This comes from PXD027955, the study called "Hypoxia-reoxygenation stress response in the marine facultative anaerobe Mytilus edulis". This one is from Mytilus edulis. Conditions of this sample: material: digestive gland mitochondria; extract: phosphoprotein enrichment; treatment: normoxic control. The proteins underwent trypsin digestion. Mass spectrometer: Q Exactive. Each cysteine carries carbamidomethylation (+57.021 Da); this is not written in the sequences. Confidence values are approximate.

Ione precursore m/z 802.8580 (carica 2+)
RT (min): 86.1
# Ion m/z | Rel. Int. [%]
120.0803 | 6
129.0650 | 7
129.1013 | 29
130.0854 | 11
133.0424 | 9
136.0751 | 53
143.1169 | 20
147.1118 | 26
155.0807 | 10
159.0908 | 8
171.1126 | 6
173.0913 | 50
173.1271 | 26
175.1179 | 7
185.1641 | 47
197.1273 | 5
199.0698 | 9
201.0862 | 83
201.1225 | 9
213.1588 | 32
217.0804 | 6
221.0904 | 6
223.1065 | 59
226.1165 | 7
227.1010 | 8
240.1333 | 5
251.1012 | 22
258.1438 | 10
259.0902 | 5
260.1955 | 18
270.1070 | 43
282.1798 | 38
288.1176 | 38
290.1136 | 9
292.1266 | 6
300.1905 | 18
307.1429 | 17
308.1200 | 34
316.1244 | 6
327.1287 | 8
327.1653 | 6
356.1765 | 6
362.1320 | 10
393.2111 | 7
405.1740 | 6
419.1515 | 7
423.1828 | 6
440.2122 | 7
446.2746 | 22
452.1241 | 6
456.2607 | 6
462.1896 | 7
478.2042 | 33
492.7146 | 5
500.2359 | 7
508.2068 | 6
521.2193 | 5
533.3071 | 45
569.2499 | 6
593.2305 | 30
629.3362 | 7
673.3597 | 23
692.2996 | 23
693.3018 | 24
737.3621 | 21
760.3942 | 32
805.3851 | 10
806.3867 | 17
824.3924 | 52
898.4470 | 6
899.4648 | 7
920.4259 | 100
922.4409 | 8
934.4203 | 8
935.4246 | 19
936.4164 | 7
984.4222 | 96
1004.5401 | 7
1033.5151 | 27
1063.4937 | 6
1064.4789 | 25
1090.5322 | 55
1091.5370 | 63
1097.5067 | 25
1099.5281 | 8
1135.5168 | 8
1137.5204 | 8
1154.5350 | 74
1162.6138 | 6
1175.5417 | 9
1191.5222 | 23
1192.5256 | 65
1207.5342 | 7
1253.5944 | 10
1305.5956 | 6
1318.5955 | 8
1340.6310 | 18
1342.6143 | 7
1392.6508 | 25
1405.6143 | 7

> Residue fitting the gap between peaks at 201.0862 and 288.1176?
It works out to 87.0314, which fits serine (S) (residue mass 87.0320).

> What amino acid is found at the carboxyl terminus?
Lysine (K).

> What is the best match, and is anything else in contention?
AESYGICSGM(+15.99)SWLK
Estimated probability: 0.99

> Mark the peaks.
129.1013 is y1-H2O, 130.0854 is y1-NH3, 133.0424 is imm(C(cam)), 136.0751 is imm(Y), 147.1118 is y1, 159.0908 is imm(W), 173.0913 is a2, 201.0862 is b2, 260.1955 is y2, 270.1070 is b3-H2O, 288.1176 is b3, 290.1136 is internal-SYG-H2O, 308.1200 is internal-SYG, 446.2746 is y3, 452.1241 is internal-CSGM(+15.99), 492.7146 is y8 2+, 508.2068 is b5, 533.3071 is y4, 569.2499 is y10-NH3 2+, 673.3597 is y6-CH4SO, 737.3621 is y6, 760.3942 is y7-CH4SO, 806.3867 is y7-H2O, 824.3924 is y7, 920.4259 is y8-CH4SO, 984.4222 is y8, 1033.5151 is y9-CH4SO, 1090.5322 is y10-CH4SO, 1091.5370 is y10-CH4SO isotope, 1097.5067 is y9, 1154.5350 is y10, 1253.5944 is y11-CH4SO, 1340.6310 is y12-CH4SO
Apparently also in the isolation window: LVSIGAEEIVDGNCK [z=2] - 213.1588 is b2, 300.1905 is b3, 307.1429 is y2, 478.2042 is y4, 593.2305 is y5, 692.2996 is y6, 805.3851 is y7, 934.4203 is y8, 1191.5222 is y11